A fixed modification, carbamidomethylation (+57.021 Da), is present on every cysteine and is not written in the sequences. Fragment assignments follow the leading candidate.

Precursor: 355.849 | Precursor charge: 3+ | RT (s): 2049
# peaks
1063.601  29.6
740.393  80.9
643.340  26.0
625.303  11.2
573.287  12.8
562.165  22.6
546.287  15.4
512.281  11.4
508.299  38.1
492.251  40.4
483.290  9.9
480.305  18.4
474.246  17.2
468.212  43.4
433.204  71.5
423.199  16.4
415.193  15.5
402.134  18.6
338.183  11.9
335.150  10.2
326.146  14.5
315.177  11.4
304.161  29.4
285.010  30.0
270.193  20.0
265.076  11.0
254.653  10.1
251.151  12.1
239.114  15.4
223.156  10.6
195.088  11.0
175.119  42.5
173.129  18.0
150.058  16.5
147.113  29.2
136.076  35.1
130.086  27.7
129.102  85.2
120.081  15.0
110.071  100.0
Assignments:
110.071  imm(H)
175.119  y(1)
304.161  y(2)
326.146  b(3)
415.193  y(3)-H2O
423.199  b(4)
433.204  y(3)
546.287  y(4)
643.340  y(5)
740.393  y(6)
Proposed peptide: STHPPIEER
Certainty: secure, 99%
Modified residues: none
Molecular formula: C45H72N14O16
Cleavages seen: 6 of 8
Neutral mass: 1064.525 Da
Specificity: one end was not made by the enzyme

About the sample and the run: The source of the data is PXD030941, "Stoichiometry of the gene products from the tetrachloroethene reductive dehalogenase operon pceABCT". Digested with trypsin. Mass spectrometer used: Orbitrap Exploris 480.